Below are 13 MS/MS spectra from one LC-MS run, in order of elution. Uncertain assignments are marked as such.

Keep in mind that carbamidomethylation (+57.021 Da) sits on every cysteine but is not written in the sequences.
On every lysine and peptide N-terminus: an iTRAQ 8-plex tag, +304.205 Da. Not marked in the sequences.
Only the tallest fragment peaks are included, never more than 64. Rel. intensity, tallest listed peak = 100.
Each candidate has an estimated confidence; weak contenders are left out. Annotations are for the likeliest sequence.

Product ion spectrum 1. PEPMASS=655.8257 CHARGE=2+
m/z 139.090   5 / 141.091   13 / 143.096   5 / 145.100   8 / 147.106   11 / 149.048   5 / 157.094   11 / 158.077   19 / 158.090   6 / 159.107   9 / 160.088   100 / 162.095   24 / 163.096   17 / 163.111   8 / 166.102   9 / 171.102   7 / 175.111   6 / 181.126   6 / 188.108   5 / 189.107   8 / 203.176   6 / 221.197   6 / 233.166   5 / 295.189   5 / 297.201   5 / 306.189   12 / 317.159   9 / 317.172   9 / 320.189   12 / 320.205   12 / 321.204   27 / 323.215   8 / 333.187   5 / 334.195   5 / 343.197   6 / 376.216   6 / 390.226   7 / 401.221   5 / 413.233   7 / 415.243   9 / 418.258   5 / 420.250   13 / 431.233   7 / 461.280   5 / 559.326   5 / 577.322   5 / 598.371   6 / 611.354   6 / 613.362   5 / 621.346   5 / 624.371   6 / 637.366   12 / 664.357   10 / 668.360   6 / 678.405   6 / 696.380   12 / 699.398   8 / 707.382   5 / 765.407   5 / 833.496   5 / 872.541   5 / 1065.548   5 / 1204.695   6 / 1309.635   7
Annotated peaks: none made
Possible identities: unknown

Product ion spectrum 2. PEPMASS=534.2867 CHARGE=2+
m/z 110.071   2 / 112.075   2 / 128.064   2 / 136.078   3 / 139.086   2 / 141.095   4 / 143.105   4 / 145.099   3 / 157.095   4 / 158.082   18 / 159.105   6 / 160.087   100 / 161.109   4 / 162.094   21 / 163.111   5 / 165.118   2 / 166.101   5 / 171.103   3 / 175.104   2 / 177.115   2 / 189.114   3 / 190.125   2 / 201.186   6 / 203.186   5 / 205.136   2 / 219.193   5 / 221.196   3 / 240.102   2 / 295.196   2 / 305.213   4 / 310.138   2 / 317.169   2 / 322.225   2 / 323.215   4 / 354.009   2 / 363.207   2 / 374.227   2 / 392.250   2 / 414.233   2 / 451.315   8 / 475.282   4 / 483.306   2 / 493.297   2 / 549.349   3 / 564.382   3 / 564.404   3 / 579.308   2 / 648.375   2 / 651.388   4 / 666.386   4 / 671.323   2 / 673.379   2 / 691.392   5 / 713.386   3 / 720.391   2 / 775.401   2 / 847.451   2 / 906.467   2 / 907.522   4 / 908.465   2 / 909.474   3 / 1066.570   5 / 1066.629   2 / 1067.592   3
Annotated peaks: none made
Possible identities: none found

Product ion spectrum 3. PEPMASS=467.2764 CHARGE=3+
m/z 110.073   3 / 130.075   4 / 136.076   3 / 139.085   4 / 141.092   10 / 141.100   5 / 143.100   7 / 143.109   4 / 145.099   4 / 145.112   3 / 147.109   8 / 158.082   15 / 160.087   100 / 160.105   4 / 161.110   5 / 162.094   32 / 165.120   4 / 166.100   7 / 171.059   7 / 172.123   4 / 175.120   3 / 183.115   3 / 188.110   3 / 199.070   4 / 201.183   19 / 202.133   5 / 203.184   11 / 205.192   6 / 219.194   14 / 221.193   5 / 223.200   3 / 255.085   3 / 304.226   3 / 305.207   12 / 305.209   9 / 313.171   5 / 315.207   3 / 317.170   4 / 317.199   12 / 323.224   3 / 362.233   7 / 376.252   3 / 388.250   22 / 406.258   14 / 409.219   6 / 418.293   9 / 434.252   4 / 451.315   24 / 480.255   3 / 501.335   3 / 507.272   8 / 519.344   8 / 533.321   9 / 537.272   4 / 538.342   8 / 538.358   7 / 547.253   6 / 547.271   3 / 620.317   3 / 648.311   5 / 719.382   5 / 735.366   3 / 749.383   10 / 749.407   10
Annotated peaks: 451.315 is y1, 538.358 is y2, 434.252 is y5(2+), 418.293 is b1, 533.321 is b2, 749.407 is b4, 305.209 is tag ion
Possible identities:
1. IDTDLSK (70%)
2. anything else (30%)

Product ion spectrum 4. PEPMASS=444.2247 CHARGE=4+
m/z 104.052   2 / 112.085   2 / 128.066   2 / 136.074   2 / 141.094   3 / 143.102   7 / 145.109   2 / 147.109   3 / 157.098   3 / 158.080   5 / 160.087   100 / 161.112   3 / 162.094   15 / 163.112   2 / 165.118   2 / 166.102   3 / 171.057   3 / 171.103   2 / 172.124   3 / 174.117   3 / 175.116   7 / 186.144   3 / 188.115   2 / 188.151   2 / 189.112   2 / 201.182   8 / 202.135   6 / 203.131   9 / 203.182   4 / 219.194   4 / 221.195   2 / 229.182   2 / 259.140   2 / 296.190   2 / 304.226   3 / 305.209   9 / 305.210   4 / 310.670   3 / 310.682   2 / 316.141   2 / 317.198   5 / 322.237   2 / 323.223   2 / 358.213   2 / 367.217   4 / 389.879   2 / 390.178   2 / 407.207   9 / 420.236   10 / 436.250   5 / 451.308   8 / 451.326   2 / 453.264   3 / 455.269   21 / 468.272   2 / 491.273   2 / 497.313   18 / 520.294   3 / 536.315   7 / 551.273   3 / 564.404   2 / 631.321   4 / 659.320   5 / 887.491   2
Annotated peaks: none made
Possible identities: no peptide assigned

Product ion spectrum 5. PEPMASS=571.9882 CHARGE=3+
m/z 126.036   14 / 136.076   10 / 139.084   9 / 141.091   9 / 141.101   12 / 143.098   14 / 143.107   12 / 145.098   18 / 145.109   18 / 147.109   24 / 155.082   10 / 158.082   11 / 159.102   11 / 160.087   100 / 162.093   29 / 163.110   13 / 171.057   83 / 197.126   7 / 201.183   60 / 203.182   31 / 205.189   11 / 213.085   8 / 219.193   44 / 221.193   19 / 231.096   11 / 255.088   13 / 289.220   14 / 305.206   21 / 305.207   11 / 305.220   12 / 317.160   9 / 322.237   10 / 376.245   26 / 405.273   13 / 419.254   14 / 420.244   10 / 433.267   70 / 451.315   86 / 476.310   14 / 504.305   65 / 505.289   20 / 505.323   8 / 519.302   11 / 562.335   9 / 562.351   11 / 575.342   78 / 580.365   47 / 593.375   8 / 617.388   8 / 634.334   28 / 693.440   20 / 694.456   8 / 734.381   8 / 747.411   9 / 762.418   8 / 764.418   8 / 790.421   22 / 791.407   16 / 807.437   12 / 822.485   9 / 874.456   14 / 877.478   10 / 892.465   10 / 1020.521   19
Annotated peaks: 451.315 is y1, 420.244 is y5(2+), 376.245 is b1, 505.289 is b2, 634.334 is b3, 747.411 is b4, 305.207 is tag ion
Possible identities:
1. AEELQPGFSK (65%)
2. anything else (35%)

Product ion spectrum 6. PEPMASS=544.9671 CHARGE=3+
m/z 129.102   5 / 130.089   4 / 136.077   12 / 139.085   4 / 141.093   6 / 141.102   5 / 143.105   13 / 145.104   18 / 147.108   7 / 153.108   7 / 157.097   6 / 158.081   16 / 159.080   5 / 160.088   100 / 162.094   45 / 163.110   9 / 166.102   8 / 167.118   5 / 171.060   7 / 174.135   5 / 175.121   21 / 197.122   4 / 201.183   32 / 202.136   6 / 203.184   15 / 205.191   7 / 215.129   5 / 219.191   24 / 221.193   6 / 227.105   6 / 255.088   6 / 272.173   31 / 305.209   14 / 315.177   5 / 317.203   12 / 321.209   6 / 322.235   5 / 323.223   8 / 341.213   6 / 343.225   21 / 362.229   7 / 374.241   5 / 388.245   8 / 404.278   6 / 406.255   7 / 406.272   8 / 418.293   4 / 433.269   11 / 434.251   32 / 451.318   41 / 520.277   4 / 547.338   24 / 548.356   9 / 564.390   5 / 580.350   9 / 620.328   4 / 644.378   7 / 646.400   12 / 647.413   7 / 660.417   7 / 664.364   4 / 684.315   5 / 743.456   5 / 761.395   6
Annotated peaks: none made
Possible identities: unknown

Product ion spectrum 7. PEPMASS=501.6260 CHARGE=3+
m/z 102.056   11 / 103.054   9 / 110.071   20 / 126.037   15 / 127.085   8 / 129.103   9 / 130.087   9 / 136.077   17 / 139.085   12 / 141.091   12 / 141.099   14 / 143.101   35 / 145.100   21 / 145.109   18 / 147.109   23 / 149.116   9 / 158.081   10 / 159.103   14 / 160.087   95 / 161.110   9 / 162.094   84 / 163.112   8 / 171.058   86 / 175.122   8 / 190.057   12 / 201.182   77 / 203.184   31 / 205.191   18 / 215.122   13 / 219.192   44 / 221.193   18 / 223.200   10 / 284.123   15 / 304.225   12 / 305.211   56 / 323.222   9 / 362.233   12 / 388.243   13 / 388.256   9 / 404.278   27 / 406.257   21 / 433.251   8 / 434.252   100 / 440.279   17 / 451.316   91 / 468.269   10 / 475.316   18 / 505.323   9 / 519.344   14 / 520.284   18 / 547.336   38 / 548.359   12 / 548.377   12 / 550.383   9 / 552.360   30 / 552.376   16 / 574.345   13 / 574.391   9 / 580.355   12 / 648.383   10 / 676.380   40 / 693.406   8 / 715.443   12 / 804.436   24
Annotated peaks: 451.316 is y1, 552.360 is y2, 434.252 is b1, 547.336 is b2, 676.380 is b3, 804.436 is b4, 406.257 is a1, 519.344 is a2, 648.383 is a3, 102.056 is imm(E), 305.211 is tag ion
Possible identities:
1. ELEQFTK (90%)

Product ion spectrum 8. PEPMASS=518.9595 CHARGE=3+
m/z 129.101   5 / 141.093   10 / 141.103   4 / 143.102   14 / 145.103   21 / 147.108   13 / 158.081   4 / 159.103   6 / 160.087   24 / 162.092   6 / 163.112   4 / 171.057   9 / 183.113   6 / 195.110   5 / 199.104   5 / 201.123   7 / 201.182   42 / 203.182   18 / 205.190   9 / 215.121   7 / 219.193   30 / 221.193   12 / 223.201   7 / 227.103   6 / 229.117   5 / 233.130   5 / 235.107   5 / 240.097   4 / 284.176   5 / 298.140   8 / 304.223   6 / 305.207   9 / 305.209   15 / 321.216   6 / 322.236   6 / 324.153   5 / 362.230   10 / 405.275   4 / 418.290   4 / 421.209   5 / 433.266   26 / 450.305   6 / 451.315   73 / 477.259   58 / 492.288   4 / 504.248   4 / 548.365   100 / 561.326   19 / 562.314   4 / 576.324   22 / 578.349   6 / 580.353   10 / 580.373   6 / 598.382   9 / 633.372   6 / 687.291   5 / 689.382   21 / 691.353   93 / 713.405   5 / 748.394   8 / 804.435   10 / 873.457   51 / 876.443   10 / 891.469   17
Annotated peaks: 451.315 is y1, 580.353 is y2, 561.326 is y6(2+), 562.314 is b2, 691.353 is b3, 305.209 is tag ion
Possible identities:
1. EQEQREK (60%)
2. anything else (40%)

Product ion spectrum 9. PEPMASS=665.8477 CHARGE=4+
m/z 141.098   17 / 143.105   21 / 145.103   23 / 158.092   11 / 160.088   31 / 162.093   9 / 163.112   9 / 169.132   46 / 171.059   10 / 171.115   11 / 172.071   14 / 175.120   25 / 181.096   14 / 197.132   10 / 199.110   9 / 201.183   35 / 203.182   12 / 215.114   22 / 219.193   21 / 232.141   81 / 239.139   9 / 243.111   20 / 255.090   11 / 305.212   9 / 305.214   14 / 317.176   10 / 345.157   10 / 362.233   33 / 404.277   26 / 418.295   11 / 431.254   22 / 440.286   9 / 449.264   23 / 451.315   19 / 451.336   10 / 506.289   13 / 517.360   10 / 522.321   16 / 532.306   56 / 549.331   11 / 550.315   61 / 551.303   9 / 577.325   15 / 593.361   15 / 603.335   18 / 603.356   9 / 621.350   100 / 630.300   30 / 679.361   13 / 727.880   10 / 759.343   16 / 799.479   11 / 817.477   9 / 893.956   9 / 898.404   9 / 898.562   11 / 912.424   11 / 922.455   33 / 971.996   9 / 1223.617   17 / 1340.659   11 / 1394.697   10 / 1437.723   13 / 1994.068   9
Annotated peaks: none made
Possible identities: no peptide assigned

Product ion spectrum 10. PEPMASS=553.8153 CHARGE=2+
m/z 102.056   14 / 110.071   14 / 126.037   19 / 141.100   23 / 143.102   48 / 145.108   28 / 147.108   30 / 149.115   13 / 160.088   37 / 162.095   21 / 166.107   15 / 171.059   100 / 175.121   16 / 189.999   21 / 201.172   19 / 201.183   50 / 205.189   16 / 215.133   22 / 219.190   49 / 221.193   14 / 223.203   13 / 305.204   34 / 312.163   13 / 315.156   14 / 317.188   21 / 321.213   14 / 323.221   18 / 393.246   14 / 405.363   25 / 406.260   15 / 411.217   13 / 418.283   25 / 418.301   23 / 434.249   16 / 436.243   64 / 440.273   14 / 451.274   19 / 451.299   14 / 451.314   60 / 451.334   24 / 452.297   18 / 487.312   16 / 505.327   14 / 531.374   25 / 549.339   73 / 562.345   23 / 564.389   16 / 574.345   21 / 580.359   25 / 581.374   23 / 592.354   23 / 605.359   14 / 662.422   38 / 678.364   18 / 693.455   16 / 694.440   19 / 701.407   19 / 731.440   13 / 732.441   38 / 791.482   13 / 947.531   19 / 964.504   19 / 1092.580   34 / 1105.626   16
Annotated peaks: none made
Possible identities: no confident match

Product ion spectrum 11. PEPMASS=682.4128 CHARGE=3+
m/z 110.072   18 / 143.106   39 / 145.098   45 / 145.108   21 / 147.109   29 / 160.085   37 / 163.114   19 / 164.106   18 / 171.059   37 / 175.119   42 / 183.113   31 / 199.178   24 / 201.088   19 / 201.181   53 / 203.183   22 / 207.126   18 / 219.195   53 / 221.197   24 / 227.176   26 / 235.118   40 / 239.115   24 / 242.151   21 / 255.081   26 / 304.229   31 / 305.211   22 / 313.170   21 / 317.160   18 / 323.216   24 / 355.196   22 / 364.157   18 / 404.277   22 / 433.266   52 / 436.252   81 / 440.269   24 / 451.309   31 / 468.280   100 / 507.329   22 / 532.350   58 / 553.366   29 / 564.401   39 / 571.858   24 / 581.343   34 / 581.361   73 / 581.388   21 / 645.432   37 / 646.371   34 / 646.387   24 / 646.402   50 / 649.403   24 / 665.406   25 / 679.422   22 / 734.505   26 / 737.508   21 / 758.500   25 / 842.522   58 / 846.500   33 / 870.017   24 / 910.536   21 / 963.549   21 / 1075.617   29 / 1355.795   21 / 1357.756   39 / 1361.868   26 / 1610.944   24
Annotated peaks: none made
Possible identities: unidentified

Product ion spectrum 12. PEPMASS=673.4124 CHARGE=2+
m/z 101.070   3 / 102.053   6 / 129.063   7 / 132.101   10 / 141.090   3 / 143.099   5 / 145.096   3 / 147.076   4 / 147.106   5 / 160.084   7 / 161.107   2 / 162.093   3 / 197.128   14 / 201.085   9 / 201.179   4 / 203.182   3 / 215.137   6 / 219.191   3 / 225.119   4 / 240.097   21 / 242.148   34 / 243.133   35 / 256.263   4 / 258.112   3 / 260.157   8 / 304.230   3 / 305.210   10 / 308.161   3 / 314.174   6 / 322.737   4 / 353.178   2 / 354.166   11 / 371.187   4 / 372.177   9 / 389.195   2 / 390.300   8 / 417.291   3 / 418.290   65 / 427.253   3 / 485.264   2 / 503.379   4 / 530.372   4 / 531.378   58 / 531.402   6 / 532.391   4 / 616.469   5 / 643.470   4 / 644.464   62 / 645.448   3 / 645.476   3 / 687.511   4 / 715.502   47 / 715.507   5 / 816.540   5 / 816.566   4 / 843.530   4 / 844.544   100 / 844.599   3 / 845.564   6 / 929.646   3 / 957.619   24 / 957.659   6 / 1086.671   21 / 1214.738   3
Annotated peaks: none made
Possible identities: unassigned

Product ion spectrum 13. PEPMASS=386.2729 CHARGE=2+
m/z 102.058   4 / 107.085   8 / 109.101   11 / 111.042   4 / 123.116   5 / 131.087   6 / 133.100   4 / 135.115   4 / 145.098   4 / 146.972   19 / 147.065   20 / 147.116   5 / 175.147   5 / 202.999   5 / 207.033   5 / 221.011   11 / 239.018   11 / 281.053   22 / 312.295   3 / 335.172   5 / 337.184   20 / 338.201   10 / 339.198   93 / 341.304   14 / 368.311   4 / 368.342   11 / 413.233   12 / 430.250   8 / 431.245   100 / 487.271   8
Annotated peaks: none made
Possible identities: unidentified

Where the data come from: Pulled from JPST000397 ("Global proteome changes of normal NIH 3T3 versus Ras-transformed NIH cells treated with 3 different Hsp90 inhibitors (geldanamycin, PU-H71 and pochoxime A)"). The biological material was derived from Mus musculus. The sample: material: cultured fibroblast cells; time: 24 h treatment; medium: DMEM with 10% fetal bovine serum; mixed in run: normal NIH-3T3 and Ras-transformed NIH-3T3 cells treated with vehicle (DMSO), geldanamycin, PU-H71 or pochoxime A. Digestion of the proteins employed trypsin. Data acquired on TripleTOF 5600.